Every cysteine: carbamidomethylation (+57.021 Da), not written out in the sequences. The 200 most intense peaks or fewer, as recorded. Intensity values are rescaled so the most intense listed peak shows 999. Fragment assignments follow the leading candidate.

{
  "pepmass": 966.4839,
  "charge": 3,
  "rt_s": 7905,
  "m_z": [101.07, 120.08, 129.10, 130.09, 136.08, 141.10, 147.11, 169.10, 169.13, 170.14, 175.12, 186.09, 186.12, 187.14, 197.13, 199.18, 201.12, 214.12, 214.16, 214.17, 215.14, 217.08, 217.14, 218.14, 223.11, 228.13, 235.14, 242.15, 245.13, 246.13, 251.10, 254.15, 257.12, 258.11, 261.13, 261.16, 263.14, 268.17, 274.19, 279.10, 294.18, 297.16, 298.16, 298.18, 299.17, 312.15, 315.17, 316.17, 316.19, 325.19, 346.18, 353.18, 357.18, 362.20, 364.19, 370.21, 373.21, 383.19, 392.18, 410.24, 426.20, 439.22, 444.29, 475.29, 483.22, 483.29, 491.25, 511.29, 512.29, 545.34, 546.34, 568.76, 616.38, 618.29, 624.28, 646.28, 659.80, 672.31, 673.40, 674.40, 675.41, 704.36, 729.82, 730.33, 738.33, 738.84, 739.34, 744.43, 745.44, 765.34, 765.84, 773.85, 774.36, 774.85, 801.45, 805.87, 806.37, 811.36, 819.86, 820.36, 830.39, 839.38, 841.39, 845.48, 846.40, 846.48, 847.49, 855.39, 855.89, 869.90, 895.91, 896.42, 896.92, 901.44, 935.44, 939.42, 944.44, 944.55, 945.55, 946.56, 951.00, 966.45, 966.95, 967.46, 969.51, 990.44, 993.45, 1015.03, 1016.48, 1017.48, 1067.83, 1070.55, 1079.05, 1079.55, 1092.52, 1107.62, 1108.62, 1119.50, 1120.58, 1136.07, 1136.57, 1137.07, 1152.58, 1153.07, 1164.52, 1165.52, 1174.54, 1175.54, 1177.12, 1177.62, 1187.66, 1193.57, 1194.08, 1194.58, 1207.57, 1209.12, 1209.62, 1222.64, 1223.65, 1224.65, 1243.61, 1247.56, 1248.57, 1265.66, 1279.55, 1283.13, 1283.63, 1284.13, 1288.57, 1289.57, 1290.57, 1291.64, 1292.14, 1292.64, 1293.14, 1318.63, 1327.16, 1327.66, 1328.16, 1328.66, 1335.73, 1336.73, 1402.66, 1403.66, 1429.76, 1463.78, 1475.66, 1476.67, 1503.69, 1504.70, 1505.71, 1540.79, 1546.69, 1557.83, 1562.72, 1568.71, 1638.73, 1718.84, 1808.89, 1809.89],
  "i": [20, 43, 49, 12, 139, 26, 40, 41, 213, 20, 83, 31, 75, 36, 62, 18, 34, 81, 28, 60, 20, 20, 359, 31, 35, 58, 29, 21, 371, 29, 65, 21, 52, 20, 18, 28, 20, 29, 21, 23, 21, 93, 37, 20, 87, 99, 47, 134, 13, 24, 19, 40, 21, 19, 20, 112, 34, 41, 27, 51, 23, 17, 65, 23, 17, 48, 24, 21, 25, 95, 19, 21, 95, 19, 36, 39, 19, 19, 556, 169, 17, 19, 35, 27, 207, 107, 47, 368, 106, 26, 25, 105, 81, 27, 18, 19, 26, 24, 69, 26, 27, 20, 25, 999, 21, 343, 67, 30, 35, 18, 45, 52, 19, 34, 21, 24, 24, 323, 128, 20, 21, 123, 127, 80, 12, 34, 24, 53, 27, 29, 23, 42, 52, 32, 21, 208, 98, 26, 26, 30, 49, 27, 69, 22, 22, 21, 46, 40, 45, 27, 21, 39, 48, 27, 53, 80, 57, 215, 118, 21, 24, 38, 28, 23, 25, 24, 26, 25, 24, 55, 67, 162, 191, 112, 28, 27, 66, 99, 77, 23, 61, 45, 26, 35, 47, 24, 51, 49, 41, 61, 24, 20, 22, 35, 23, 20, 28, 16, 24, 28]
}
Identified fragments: none made
Likeliest peptide: no reliable match

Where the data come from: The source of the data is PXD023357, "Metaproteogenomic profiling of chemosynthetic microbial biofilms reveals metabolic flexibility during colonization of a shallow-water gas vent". Conditions of this sample: organism: microbial mat metagenome (Epsilon- and Gammaproteobacteria); material: filamentous microbial biofilm; setting: shallow-water marine gas vent, about 3 m depth; extract: total protein, Laemmli buffer and urea, in-gel trypsin digest; method: label-free nanoLC-MS/MS, C18, Q Exactive HF, data-dependent acquisition. The enzyme used for digestion was trypsin.